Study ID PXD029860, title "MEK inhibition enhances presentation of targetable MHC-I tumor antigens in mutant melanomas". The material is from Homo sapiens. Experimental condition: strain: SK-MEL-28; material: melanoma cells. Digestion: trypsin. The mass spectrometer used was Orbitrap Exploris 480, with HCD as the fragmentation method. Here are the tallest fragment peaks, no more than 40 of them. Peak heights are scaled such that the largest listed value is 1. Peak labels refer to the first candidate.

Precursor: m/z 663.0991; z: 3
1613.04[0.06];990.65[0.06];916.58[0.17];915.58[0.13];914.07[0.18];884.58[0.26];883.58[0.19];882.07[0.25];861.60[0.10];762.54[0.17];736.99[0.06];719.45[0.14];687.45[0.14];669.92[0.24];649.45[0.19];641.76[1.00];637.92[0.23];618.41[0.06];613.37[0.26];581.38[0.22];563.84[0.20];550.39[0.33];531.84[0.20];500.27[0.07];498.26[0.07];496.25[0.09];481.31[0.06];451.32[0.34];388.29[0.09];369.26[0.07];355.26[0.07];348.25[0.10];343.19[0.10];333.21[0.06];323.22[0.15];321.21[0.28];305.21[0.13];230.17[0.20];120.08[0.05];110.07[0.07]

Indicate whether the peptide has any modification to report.
Yes, this peptide carries a TMTpro tag on the N-terminus, a TMTpro tag on K1, oxidation on M2 and a TMTpro tag on K9.

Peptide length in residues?
Number of residues: 9.

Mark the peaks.
451.32: y1+ | 550.39: y2+ | 649.45: y3+ | 762.54: y4+ | 861.60: y5+ | 990.65: y6+ | 369.26: b1++ | 563.84: b4++ | 613.37: b5++ | 669.92: b6++ | 719.45: b7++ | 641.76: precursor-CH4SO+++ | 305.21: intact tag

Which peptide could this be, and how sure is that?
[+304.2071]-K[+304.2071]M[+15.9949]LEVLVVK[+304.2071]
How sure: confident

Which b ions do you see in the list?
b1, b4, b5, b6 and b7.

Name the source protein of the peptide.
Transient receptor potential cation channel subfamily M member 2 (TRPM2, O94759), residues 1370 to 1378.

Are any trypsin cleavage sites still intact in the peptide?
1 missed: after K1.